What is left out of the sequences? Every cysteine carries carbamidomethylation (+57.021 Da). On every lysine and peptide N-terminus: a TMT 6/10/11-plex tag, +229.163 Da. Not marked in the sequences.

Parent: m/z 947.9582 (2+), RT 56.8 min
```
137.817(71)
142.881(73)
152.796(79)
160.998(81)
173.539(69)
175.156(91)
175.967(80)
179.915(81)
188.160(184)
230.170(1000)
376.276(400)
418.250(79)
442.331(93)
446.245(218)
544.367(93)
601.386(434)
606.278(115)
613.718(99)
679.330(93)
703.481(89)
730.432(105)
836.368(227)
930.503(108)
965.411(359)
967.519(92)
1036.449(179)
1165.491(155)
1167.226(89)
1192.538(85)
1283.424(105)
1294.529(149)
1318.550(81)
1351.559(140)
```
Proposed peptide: SECTEEAEEGPAK (secure)
Elemental formula: C72[13C]8H129N17[15N]2O31S
Error: -0.7 ppm
Share of listed intensity explained: 70%
Bond coverage: 9 of 12
Protein: Nuclear receptor corepressor 2 (NCOR2, Q9Y618)
Location: 864-876
Organism: Homo sapiens
Stretches of unproven order: S1-E2, T4-E5, P11-A12
Peak identities: intact tag at 230.170, y1 at 376.276, a2 at 418.250, b2 at 446.245, y3 at 544.367, y4 at 601.386, b3 at 606.278, y5 at 730.432, b5 at 836.368, y7 at 930.503, b6 at 965.411, b7 at 1036.449, b8 at 1165.491, b9 at 1294.529, b10 at 1351.559

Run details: The sample is from Homo sapiens. Recorded for this sample: strain: KKU-100; material: biliary tract cancer cells; extract: whole proteome. The sample was digested using trypsin. The instrument used was Q Exactive.